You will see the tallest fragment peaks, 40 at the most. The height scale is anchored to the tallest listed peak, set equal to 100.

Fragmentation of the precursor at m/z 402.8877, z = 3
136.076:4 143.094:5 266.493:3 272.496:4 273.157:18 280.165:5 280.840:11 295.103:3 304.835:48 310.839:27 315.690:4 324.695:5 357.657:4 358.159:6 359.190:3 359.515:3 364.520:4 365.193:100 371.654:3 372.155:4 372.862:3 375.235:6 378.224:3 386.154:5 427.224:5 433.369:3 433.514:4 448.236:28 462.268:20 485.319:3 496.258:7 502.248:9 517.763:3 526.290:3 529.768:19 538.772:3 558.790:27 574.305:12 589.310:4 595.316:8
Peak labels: b7-NH3(2+) at 448.236 | b8-NH3(2+) at 529.768 | imm. Y at 136.076
Best hit: RRAWARDYL
Confidence: 0.60
Also possible: anything else, 0.40
Observed mass: 1205.641 Da

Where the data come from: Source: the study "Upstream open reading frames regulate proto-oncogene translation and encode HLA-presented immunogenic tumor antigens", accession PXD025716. Material from Homo sapiens was analysed. Conditions of this sample: material: CD34-enriched hematopoietic progenitor cells from mobilized blood; clinical group: benign (no hematological malignancy); extract: HLA class I peptides (W6/32 immunoaffinity); method: nano-LC-MS/MS, Orbitrap Fusion Lumos, CID, positive. Keep in mind that nobody digested this sample with a protease before measuring it. Frag. method: CID.